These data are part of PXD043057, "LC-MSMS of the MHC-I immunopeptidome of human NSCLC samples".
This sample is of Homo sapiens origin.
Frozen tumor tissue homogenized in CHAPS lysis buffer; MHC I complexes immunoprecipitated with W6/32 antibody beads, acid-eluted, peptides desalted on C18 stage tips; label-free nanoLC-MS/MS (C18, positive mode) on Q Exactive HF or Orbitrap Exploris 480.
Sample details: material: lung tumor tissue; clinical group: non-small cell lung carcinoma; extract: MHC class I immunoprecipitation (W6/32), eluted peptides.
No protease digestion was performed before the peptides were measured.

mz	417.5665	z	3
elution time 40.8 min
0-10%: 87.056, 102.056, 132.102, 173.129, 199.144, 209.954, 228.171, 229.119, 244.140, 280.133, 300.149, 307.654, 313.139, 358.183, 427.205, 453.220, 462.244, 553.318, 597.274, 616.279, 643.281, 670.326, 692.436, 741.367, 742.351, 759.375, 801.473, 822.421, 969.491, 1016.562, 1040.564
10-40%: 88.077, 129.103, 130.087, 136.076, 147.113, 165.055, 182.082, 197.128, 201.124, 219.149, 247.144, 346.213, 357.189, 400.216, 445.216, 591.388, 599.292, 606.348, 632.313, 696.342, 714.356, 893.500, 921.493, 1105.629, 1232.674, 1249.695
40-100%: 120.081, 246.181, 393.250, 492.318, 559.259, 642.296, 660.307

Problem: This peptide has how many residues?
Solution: 11 residues.

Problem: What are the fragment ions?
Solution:
y1 +K: 147.113
y2 +V: 246.181
y3 +F: 393.250
y3(2+): 197.128
y4 +V: 492.318
y5 +V: 591.388
y6 +T: 692.436
b2 +SR: 244.140
b3 +N: 358.183
b4 +S: 445.216
b5 +N: 559.259
b5(2+): 280.133
b6 +T: 660.307
b7 +V: 759.375
y1-H2O: 129.103
y1-NH3: 130.087
y2-H2O: 228.171
b4-H2O: 427.205
b6-H2O: 642.296
b6-NH3: 643.281
b7-H2O: 741.367
b7-NH3: 742.351
a6: 632.313
internal-TV-CO: 173.129
internal-VV: 199.144
internal-TV: 201.124
internal-VF-CO: 219.149
internal-VF: 247.144
internal-VVF: 346.213
immonium N: 87.056
immonium F: 120.081

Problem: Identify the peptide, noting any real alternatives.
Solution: SRNSNTVVFVK
Chance of being right: 99%

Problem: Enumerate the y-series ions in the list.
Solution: y1, y2, y3, y4, y5 and y6.

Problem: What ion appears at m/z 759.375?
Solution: The signal at m/z 759.375 corresponds to b7, namely the first 7 residues (SRNSNTV), charge 1+.

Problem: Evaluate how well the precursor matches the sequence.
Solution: The computed m/z is 417.5666; the error is therefore -0.2 ppm.